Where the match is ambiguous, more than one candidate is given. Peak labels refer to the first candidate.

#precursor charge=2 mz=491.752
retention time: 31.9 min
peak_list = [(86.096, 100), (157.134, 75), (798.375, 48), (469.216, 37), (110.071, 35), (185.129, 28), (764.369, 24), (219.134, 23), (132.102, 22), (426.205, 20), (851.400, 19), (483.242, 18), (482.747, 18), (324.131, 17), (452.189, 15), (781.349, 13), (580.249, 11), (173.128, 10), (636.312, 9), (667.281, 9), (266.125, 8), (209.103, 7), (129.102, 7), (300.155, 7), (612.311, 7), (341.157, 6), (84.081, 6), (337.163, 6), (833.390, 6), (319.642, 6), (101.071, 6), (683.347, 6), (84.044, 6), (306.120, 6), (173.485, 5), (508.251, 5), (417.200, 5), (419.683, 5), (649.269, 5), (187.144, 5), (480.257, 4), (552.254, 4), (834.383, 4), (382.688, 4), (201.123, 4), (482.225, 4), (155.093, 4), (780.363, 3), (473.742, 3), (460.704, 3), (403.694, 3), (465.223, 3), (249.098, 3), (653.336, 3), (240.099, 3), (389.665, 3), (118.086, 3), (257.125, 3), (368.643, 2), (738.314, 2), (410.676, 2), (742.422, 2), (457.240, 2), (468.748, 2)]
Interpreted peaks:
| m/z | ion |
|---|---|
| 132.102 | y1 |
| 219.134 | y2 |
| 612.311 | y5 |
| 683.347 | y6 |
| 798.375 | y7 |
| 185.129 | b2 |
| 300.155 | b3 |
| 508.251 | b5 |
| 636.312 | b6 |
| 764.369 | b7 |
| 382.688 | b7^2 |
| 851.400 | b8 |
| 426.205 | b8^2 |
| 201.123 | y2-H2O |
| 457.240 | y4-H2O |
| 780.363 | y7-H2O |
| 781.349 | y7-NH3 |
| 833.390 | b8-H2O |
| 417.200 | b8-H2O^2 |
| 157.134 | a2 |
| 480.257 | a5 |
| 482.747 | precursor-H2O^2 |
| 483.242 | precursor-NH3^2 |
| 209.103 | internal-AH |
| 257.125 | internal-QQ |
| 266.125 | internal-HQ |
| 324.131 | internal-DAH |
| 337.163 | internal-AHQ |
| 452.189 | internal-DAHQ |
| 465.223 | internal-AHQQ |
| 84.044 | immonium Q-NH3 |
| 86.096 | immonium L/I |
| 101.071 | immonium Q |
| 110.071 | immonium H |
Possible peptides:
- ALDAHQQSI (prob. 0.99)
PTMs: none
Intensity explained: 77%
Cleavages seen: 7 of 8
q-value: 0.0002
Source protein: V-type proton ATPase subunit F (ATP6V1F, Q16864)
Protein's organism: Homo sapiens

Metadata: Species sampled: Homo sapiens. Sample details: run type: fraction series; strain: SK-N-MC expressing HLA-A*02:01; material: cells; health: Ewing sarcoma; treatment: interferon gamma; dose: 100 IU/mL; time: 24 h; extract: HLA class I peptides (bb7.2 immunoprecipitation); fraction: 1. No enzymatic digestion preceded the measurement of these peptides. The mass spectrometer used was Orbitrap Fusion, with HCD as the fragmentation method.